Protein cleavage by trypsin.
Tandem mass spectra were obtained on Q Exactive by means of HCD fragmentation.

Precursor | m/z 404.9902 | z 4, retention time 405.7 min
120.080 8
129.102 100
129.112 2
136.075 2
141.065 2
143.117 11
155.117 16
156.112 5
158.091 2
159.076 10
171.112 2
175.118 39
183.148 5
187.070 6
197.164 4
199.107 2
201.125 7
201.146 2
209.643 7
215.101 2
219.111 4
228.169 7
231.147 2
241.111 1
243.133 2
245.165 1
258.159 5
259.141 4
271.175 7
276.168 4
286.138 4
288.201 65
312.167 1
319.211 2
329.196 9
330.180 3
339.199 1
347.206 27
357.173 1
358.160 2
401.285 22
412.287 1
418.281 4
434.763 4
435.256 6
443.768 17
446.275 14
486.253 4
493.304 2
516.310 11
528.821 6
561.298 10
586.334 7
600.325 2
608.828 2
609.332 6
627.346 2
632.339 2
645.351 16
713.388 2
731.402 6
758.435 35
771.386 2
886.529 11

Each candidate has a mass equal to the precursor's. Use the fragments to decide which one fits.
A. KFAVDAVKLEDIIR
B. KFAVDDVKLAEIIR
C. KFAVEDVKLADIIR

It's A: KFAVDAVKLEDIIR. Tally of matched b and y ions: 19 for A, 11 for B and 10 for C.

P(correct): 99%
Explained peaks: imm F = 120.080, imm R = 129.112, int. AV-CO = 143.117, y1-NH3 = 158.091, int. DA-CO = 159.076, int. AV = 171.112, y1 = 175.118, int. DA = 187.070, y3^2 = 201.146, int. VD = 215.101, int. FA = 219.111, int. VK = 228.169, int. LE = 243.133, b2-H2O = 258.159, b2-NH3 = 259.141, y2-NH3 = 271.175, b2 = 276.168, int. AVD = 286.138, y2 = 288.201, a3 = 319.211, b3-H2O = 329.196, b3-NH3 = 330.180, b3 = 347.206, int. AVDA = 357.173, int. LED = 358.160, y3 = 401.285, int. AVKL = 412.287, a4 = 418.281, y7-H2O^2 = 434.763, y7-NH3^2 = 435.256, y7^2 = 443.768, b4 = 446.275, int. KLED = 486.253, y8^2 = 493.304, y4 = 516.310, y9^2 = 528.821, b5 = 561.298, y10^2 = 586.334, b11^2 = 608.828, y5-H2O = 627.346, b6 = 632.339, y5 = 645.351, b7-H2O = 713.388, b7 = 731.402, y6 = 758.435, y7 = 886.529